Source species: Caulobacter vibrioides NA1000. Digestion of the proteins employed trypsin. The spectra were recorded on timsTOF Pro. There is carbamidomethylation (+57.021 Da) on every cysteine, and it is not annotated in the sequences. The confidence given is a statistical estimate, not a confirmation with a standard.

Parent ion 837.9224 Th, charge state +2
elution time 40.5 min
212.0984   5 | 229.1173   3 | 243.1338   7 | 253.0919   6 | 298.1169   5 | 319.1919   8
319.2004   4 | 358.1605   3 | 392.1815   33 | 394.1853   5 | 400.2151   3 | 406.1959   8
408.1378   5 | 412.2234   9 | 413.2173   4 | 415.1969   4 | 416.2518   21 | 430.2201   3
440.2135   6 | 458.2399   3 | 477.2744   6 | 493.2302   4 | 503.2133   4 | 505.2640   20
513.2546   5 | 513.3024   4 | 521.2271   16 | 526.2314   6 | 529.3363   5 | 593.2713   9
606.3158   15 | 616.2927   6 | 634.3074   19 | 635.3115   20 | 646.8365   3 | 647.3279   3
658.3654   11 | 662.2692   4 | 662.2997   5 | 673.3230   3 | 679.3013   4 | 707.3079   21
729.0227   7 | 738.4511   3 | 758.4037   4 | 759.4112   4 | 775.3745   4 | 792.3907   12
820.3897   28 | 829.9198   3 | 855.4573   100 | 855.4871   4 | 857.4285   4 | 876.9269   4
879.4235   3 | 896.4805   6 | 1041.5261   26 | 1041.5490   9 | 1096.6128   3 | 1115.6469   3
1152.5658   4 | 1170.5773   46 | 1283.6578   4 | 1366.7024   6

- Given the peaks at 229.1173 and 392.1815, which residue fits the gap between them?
  The gap is 163.0642, which matches tyrosine (Y), residue mass 163.0633.

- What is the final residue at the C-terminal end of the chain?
  K (lysine).

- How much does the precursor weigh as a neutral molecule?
  1673.830 Da; that is (m/z − 1.00728) times 2.

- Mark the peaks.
  855.4573: y9; 1170.5773: y11; 392.1815: b3; 820.3897: b6; 1041.5261: y10; 416.2518: y4; 505.2640: b4; 634.3074: b5; 521.2271: int DYIE; 606.3158: a5; 792.3907: a6; 406.1959: int YIE; 243.1338: int IE; 440.2135: int PGGDL; 616.2927: b5-H2O; 529.3363: y5; 758.4037: y8; 1283.6578: y12; 319.2004: y3; 1152.5658: y11-H2O; 229.1173: b2

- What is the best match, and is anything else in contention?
  IDYIEWPGGDLPATK
Confidence: 99%

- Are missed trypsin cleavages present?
  Zero missed sites.

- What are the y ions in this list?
  y3, y4, y5, y8, y9, y10, y11 and y12.